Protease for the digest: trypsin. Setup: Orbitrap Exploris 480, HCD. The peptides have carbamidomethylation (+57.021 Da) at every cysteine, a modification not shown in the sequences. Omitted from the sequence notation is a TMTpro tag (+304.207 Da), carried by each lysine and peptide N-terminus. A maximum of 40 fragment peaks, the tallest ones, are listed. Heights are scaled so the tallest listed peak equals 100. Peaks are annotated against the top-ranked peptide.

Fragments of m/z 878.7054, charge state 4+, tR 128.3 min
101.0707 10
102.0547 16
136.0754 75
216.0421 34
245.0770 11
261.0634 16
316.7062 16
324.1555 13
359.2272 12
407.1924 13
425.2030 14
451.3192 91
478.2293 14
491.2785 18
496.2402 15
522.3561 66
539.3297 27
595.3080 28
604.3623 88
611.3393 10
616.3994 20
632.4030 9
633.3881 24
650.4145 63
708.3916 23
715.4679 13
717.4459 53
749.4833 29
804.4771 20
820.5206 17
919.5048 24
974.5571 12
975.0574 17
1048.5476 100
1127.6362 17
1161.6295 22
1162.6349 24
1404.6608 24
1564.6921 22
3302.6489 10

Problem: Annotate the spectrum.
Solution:
* 101.0707 = imm. Q
* 102.0547 = imm. E
* 136.0754 = imm. Y
* 216.0421 = imm. Y(ph)
* 245.0770 = int DE
* 324.1555 = int PPE
* 425.2030 = int PPET
* 451.3192 = y1
* 491.2785 = b2
* 496.2402 = int PPETA
* 522.3561 = y2
* 595.3080 = int PPETAV
* 604.3623 = b3
* 611.3393 = int PETAVL
* 632.4030 = y3-H2O
* 633.3881 = y3-NH3
* 650.4145 = y3
* 717.4459 = b4
* 749.4833 = y4
* 804.4771 = b5
* 820.5206 = y5
* 919.5048 = b6
* 974.5571 = y16++
* 975.0574 = y16++ M+1
* 1048.5476 = b7
* 1127.6362 = y8
* 1161.6295 = b8
* 1162.6349 = b8 M+1
* 1404.6608 = b9
* 1564.6921 = b10

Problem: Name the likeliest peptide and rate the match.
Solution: EGILSDEIY[+79.9663]CPPETAVLLGSYAVQAK
Est. probability: 99%
Other possibilities: none found

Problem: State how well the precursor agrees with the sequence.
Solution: Theory gives m/z 878.7036; the error is then +2.0 ppm.

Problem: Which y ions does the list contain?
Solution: y1, y2, y3, y4, y5, y8 and y16.

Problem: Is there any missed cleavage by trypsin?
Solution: None.

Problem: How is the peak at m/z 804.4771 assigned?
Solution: Peak at m/z 804.4771, assigned b5: the first 5 residues (EGILS), charge 1+.